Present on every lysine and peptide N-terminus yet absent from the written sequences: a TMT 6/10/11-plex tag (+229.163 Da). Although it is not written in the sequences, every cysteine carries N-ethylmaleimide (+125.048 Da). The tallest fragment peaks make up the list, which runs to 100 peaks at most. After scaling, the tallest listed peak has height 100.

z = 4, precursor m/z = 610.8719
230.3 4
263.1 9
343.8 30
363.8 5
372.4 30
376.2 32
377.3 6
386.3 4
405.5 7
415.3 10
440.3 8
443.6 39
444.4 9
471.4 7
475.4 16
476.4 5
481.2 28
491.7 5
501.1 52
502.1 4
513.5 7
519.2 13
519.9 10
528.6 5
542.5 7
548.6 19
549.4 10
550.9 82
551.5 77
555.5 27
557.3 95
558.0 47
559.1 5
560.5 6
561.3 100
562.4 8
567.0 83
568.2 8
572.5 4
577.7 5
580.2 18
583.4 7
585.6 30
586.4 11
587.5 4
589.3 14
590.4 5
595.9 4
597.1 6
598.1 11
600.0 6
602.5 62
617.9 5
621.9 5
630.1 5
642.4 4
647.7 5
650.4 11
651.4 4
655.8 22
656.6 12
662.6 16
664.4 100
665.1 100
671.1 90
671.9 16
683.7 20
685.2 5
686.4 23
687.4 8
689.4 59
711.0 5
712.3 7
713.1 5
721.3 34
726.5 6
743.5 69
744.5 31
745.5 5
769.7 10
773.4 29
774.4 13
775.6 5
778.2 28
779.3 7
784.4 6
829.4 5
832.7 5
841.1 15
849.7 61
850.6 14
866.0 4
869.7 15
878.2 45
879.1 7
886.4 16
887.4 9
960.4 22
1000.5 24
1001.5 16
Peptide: ISMPDLNLNLKGPNVK
Estimated probability: 99%
Other contenders: nothing close
Error: +3.8 ppm
Bond coverage: 11 of 15
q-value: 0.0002
From protein: AHNAK nucleoprotein (Ahnak, E9Q616)
Location: 2947-2962
Neutral mass: 2439.458 Da
Stretches of unproven order: I1-M3, P4-D5, N9-L10
What each peak is:
- y4^2+, 343.8
- y5^2+, 372.4
- y1, 376.2
- y1 13C, 377.3
- y2, 475.4
- y2 13C, 476.4
- y9^3+, 481.2
- y10^3+, 519.2
- y6^2+, 550.9
- b8^2+, 557.3
- b3, 561.3
- b3 13C, 562.4
- y3, 589.3
- y3 13C, 590.4
- y8^2+, 664.4
- b10^2+, 671.1
- y4, 686.4
- y4 13C, 687.4
- y9^2+, 721.3
- y5-NH3, 726.5
- y5, 743.5
- y5 13C, 744.5
- b5, 773.4
- b5 13C, 774.4
- y10^2+, 778.2
- b11^2+, 849.7
- b12^2+, 878.2
- b6, 886.4
- b6 13C, 887.4
- b7, 1000.5
- b7 13C, 1001.5

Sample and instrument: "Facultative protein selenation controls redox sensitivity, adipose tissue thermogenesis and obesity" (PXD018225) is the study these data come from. The sample comes from Mus musculus. enzyme=trypsin. Peptides were fragmented with CID and the spectra were recorded on LTQ Orbitrap Velos. The fragment scans are low resolution (about ±0.5 m/z).